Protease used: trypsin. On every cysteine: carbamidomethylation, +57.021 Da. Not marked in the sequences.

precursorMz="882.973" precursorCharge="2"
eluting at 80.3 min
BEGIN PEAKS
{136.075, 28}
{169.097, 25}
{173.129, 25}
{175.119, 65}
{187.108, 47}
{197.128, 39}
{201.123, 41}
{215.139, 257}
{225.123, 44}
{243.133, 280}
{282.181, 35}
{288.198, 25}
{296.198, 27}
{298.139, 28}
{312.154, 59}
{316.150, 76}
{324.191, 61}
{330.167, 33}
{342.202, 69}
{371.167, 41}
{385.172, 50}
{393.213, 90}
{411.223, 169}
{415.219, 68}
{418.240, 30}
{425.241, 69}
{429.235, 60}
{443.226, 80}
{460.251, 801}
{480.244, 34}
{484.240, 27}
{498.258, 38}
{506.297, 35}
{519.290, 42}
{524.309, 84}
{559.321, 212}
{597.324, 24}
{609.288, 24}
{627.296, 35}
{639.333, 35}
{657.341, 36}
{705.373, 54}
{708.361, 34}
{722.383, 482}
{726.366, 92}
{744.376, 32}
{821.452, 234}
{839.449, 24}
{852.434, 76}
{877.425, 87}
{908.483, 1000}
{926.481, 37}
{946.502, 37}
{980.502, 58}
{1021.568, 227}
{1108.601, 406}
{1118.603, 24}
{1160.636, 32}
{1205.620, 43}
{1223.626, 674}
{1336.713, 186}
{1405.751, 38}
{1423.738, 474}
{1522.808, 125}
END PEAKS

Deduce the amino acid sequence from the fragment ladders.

The precursor, m/z 882.973 with charge state 2+, has neutral mass 1763.931 Da.

In the y series, reading runs from the C-terminus and begins at water plus a proton (19.018):
y1 175.119: +156.101 = R
y ion 460.251: +285.132 = a mass that would fit E + R, or V + W
y ion 559.321: +99.070 = V
y ion 722.383: +163.062 = Y
y ion 821.452: +99.069 = V
y ion 908.483: +87.031 = S
y ion 1021.568: +113.085 = L/I
y ion 1108.601: +87.033 = S
y ion 1223.626: +115.025 = D
y ion 1336.713: +113.087 = L/I
y ion 1423.738: +87.025 = S
y ion 1522.808: +99.070 = V
Mass difference, last y ion to MH+: 242.13 = a mass that would fit E + L/I, or K + N

b ladder, starting at 1.007 for a proton, read from the N-terminus:
b2 243.133: +242.126 = a mass that would fit E + L/I, or K + N
b3 342.202: +99.069 = V
b4 429.235: +87.033 = S
b6 657.341: +228.106 = a mass that would fit D + L/I, or E + V, or M + P
b7 744.376: +87.035 = S

Sequence with mass gaps: [242.126]VSLDSLSVYV[285.132]R. Each L may be isoleucine.

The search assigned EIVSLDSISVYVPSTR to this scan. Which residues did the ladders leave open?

The gap of 242.126 is EI, calculated 242.127.
The gap of 285.132 is PST, calculated 285.132.
The whole peptide comes to 1763.931 Da, against 1763.931 measured.

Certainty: secure
Assignments: y1 = 175.119, y4 = 460.251, y5 = 559.321, y6 = 722.383, y7 = 821.452, y8 = 908.483, y9 = 1021.568, y10 = 1108.601, y11 = 1223.626, y12 = 1336.713, y13 = 1423.738, y14 = 1522.808, b2 = 243.133, b3 = 342.202, b4 = 429.235, b6 = 657.341, b7 = 744.376, y4-NH3 = 443.226, y11-H2O = 1205.620, b2-H2O = 225.123, b3-H2O = 324.191, b4-H2O = 411.223, b5-H2O = 524.309, b6-H2O = 639.333, b7-H2O = 726.366, b8-H2O = 839.449, b9-H2O = 926.481, a2 = 215.139, VS-H2O internal = 169.097, SL-CO internal = 173.129, VS internal = 187.108, VP internal = 197.128, SL internal = 201.123, SLD-H2O internal = 298.139, SLD internal = 316.150, VSLD internal = 415.219, imm Y = 136.075